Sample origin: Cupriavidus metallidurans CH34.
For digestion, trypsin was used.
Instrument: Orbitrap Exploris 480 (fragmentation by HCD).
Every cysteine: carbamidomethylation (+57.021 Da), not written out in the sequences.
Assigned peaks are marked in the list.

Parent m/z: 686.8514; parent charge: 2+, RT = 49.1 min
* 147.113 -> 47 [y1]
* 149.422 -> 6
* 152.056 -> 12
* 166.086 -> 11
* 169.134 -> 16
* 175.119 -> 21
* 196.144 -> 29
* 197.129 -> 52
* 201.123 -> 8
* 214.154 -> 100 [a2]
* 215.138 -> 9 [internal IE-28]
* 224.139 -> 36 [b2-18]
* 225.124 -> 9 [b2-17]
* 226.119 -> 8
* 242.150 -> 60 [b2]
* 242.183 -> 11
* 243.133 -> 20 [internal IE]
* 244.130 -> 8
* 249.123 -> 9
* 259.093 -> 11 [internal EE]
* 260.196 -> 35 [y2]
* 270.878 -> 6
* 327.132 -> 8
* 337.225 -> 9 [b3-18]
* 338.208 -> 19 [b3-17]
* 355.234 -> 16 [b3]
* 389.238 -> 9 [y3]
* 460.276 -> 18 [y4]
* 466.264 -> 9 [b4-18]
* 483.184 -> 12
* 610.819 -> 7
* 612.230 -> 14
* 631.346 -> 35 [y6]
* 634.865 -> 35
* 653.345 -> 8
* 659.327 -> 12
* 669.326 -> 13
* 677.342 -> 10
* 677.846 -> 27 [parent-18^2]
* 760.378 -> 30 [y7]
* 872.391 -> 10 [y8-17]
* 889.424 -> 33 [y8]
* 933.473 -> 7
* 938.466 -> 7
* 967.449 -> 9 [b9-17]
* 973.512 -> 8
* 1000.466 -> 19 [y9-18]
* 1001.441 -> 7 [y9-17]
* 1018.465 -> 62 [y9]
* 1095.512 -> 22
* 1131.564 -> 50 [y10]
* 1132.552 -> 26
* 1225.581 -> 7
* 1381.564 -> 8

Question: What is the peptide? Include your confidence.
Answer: QLIEEEGNAELK
P(correct): 99%
Competing matches: -

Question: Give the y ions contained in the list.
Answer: y1, y2, y3, y4, y6, y7, y8, y9 and y10.

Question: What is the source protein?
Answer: Putative iron-sulfur cluster insertion protein ErpA (erpA, Q1LRC6), residues 29 to 40.